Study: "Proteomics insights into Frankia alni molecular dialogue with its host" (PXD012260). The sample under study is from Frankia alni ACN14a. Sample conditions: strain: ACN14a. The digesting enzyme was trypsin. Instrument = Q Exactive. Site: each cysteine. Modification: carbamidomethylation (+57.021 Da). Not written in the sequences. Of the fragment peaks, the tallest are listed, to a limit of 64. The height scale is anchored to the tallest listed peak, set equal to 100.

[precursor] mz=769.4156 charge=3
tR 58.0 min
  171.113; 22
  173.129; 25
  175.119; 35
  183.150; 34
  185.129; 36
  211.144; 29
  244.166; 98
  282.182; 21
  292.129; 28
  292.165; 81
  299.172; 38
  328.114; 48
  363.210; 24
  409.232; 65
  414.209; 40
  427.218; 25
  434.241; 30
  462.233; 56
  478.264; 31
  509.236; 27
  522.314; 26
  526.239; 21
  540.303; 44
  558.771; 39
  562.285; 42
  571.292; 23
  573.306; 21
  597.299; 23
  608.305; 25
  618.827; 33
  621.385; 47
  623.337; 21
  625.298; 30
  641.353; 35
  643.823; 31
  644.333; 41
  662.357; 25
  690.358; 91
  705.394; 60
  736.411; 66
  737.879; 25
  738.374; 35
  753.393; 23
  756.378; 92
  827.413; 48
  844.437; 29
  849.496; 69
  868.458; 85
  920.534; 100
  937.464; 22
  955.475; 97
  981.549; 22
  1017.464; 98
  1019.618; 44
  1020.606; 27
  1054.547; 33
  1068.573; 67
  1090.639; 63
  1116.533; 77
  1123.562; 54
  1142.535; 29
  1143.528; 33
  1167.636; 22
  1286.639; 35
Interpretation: AIPLSELTDAQVSIYGAVAYKP, 90%
Explained intensity: 16%; Backbone bonds with an ion: 9 of 21; Protein's organism: Frankia alni; Observed mass: 2305.225 Da; Residues whose order the peaks leave open: A1-I2, L4-Q11, G16-V18, A19-Y20, K21-P22
Assignments: 185.129: b2 | 244.166: y2 | 282.182: b3 | 478.264: y4 | 705.394: y7 | 868.458: y8 | 981.549: y9 | 1068.573: y10 | 1167.636: y11
Likely also present: GRDYVVPDDVVAVALDVLPHR, 3+, precursor 769.08. Ions: 175.119: y1 | 409.232: y3 | 522.314: y4 | 621.385: y5 | 690.358: b6 | 736.411: y6 | 849.496: y7 | 920.534: y8 | 1017.464: b9 | 1090.639: y10 | 1116.533: b10 | 1286.639: b12